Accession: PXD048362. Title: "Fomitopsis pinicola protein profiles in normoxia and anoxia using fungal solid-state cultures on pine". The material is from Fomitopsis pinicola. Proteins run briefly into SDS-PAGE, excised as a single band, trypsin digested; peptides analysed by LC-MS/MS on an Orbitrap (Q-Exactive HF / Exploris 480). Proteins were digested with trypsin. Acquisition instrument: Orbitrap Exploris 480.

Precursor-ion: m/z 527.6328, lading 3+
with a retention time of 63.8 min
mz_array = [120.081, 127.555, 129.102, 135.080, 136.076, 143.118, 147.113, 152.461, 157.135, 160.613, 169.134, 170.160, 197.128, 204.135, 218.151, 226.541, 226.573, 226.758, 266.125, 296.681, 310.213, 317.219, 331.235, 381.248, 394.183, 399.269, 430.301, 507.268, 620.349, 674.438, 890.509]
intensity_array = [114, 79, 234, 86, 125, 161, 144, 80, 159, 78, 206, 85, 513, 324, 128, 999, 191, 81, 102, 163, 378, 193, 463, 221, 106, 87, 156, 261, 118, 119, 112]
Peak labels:
204.135	y2
507.268	b5
129.102	y1-H2O
317.219	y3
157.135	a2
430.301	y4
147.113	y1
674.438	y6
620.349	b6
890.509	y8
394.183	int AGHQ
266.125	int AGH
Best match: IAGHQLASEMLLLGK
Confidence in the match: 0.99
Formula: C70H121N19O20S; Mass error: +0.6 ppm; Intensity explained: 32%; Observed mass: 1579.877 Da; Residues whose order the peaks leave open: I1-Q5, S8-E9, M10-L11